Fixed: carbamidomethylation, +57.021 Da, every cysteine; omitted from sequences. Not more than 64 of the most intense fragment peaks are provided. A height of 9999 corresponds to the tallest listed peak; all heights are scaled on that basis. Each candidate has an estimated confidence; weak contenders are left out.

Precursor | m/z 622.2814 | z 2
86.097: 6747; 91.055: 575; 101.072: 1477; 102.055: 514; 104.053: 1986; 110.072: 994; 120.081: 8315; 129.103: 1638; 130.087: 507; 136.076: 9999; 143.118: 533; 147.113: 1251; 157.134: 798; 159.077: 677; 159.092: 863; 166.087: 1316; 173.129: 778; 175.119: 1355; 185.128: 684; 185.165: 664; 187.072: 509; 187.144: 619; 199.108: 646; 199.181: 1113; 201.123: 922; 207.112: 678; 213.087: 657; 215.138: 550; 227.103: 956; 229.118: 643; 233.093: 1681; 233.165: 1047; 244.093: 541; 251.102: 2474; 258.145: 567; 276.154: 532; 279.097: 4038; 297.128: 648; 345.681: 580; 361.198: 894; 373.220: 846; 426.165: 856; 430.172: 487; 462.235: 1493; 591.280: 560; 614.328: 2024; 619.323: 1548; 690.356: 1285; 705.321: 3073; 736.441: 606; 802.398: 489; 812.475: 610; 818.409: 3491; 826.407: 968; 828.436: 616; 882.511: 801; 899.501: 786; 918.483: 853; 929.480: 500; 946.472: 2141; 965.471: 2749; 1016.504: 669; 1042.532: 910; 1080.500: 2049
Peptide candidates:
* YDFINEWEK, probability 90%
Formula: C59H78N12O18; Calculated mass: 1242.5557 Da; Bond coverage: 8 of 8; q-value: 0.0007; Stretches of unproven order: none
Peak assignments:
m/z 136.076: Y immonium
m/z 120.081: F immonium
m/z 86.097: L/I immonium
m/z 279.097: b2
m/z 818.409: y6
m/z 705.321: y5
m/z 965.471: y7
m/z 251.102: a2
m/z 1080.500: y8
m/z 129.103: y1-H2O
m/z 462.235: y3
m/z 147.113: y1
m/z 159.092: W immonium
m/z 426.165: b3
m/z 258.145: y2-H2O
m/z 591.280: y4
m/z 244.093: int(NE)
m/z 276.154: y2
m/z 102.055: E immonium
m/z 130.087: y1-NH3
m/z 430.172: int(NEW)

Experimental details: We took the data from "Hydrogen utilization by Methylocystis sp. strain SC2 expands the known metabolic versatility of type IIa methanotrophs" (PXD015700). Sample organism: Methylocystis hydrogenophila. Conditions of this sample: strain: SC2; material: cells. Proteolysis: trypsin. What were the spectra measured on? Q Exactive.